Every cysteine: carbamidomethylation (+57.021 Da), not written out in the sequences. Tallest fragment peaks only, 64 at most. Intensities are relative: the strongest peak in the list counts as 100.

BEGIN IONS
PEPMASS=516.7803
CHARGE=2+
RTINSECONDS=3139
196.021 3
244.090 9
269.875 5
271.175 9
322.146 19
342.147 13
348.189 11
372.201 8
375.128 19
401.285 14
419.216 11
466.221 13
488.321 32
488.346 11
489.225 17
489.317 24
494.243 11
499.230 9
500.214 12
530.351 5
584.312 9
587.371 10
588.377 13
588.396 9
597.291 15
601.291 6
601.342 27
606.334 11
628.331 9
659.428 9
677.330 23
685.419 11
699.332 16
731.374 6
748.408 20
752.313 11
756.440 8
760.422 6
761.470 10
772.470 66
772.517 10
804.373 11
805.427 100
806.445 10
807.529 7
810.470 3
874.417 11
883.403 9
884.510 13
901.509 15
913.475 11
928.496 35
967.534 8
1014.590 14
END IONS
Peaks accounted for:
m/z 401.29: y3
m/z 488.32: y4
m/z 772.47: y7
m/z 901.51: y8
m/z 375.13: b3
m/z 271.18: y2-NH3
Best match: MENAVSLLR
Reliability: firm
Modified residues: none
Formula: C43H77N13O14S
Precursor error: +2.6 ppm
Share of listed intensity explained: 19%
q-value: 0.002
Protein: Periplasmic beta-glucosidase (SAMN05444388_10454, A0A1M5M5I3)
Position in protein: 434-442
Taxon: Flavobacterium johnsoniae
Precursor neutral mass: 1031.546 Da

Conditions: The sample originates from Flavobacterium johnsoniae. Conditions of this sample: medium: CYE medium. The protease used was trypsin. Mass spectrometer used: timsTOF Pro.